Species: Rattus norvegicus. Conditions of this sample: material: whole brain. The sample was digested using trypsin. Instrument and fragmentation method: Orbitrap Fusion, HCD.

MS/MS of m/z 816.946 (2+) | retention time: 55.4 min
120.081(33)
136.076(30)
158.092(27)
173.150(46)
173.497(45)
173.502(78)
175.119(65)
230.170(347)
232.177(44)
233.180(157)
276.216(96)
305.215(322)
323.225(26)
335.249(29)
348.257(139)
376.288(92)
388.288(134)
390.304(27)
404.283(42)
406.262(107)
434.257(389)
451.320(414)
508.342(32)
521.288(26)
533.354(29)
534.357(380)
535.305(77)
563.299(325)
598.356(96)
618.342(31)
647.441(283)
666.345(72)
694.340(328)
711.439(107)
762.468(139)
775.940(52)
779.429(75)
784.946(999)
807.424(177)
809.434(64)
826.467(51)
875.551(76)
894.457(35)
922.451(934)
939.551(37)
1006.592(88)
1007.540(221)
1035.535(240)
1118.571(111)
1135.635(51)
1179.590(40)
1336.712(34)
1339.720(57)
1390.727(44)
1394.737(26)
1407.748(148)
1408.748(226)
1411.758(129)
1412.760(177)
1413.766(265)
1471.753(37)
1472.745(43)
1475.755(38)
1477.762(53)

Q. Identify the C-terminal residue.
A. Lysine, symbol K.

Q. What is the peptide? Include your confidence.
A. (+304.21)-EEMLDIM(+15.99)K(+304.21)
How sure: 99%

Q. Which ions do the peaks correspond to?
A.
305.215,cleaved tag
406.262,a1
434.257,b1
451.320,y1
534.357,y2-CH4SO
535.305,a2
563.299,b2
598.356,y2
647.441,y3-CH4SO
666.345,a3
694.340,b3
711.439,y3
762.468,y4-CH4SO
779.429,a4
784.946,parent-CH4SO²⁺
807.424,b4
809.434,y4-NH3
826.467,y4
875.551,y5-CH4SO
894.457,a5
922.451,b5
939.551,y5
1006.592,y6-CH4SO
1007.540,a6
1035.535,b6
1118.571,b7-CH4SO
1135.635,y7-CH4SO

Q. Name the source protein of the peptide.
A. A-type potassium channel modulatory protein KCNIP2 (Kcnip2, Q9JM59), residues 199 to 206 (shared; other genes: 2).